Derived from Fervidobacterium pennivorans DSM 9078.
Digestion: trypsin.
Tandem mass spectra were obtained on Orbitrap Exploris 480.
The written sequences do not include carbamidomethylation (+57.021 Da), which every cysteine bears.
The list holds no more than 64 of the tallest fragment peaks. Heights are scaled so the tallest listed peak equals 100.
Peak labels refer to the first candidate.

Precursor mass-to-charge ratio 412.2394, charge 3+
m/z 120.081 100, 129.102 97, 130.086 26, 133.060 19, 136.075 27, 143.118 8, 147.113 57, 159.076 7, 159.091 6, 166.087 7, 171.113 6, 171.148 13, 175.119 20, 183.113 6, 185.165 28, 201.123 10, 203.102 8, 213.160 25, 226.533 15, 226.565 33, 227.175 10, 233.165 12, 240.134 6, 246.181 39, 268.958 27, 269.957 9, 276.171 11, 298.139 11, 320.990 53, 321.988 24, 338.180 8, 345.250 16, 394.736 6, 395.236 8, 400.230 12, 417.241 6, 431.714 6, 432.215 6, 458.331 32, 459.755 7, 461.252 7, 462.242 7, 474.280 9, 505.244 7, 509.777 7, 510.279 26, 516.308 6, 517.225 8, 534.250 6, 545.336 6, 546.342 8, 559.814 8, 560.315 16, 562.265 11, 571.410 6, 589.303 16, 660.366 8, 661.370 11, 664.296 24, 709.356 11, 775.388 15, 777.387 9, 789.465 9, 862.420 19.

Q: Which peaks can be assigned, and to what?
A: {"147.113": "y1", "246.181": "y2", "345.250": "y3", "458.331": "y4", "571.410": "y5", "276.171": "b2", "462.242": "b4", "664.296": "b6", "777.387": "b7", "129.102": "y1-H2O", "130.086": "y1-NH3", "120.081": "Imm-F"}

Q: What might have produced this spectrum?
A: FKGESDILVVK (very high, 99%)